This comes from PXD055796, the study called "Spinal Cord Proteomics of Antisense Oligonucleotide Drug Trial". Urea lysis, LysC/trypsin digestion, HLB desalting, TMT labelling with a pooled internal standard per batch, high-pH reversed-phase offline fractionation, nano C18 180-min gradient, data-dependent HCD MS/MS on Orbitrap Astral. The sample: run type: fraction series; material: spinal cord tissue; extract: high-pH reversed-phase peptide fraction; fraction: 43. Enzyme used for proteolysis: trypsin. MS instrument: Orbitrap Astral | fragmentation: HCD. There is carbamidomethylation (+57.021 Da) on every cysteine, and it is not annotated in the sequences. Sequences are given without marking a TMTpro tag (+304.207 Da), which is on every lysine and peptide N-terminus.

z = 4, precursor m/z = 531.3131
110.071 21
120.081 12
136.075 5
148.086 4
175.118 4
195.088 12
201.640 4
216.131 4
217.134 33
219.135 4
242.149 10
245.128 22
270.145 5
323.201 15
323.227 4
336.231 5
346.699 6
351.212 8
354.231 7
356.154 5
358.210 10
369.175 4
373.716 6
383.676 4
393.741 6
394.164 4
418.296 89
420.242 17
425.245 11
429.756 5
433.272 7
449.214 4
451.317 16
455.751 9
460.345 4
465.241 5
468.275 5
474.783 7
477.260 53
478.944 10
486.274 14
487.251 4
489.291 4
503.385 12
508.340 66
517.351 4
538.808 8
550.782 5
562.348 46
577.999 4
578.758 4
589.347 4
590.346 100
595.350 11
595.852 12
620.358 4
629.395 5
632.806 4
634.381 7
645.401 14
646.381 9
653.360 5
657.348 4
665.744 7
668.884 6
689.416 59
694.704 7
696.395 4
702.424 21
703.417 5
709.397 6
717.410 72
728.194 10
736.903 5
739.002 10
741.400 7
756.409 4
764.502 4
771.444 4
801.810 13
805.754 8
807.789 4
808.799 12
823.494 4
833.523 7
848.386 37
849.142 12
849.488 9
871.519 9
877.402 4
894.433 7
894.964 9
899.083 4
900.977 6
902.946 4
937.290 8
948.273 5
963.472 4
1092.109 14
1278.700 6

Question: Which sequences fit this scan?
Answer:
1. DGIVPFLQVFGHGK, 0.99

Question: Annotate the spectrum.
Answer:
m/z 451.317: y1 +K
m/z 508.340: y2 +G
m/z 645.401: y3 +H
m/z 323.201: y3^2+
m/z 702.424: y4 +G
m/z 849.488: y5 +F
m/z 425.245: y5^2+
m/z 474.783: y6^2+ +V
m/z 538.808: y7^2+ +Q
m/z 595.350: y8^2+ +L
m/z 668.884: y9^2+ +F
m/z 717.410: y10^2+ +P
m/z 823.494: y12^2+ +IV
m/z 420.242: b1 +D
m/z 477.260: b2 +G
m/z 590.346: b3 +I
m/z 689.416: b4 +V
m/z 562.348: a3
m/z 195.088: internal GH
m/z 217.134: internal PF-CO
m/z 242.149: internal LQ
m/z 245.128: internal PF
m/z 358.210: internal PFL
m/z 110.071: imm(H)
m/z 120.081: imm(F)
m/z 595.852: y8^2+ isotope

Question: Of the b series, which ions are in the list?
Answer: b1, b2, b3 and b4.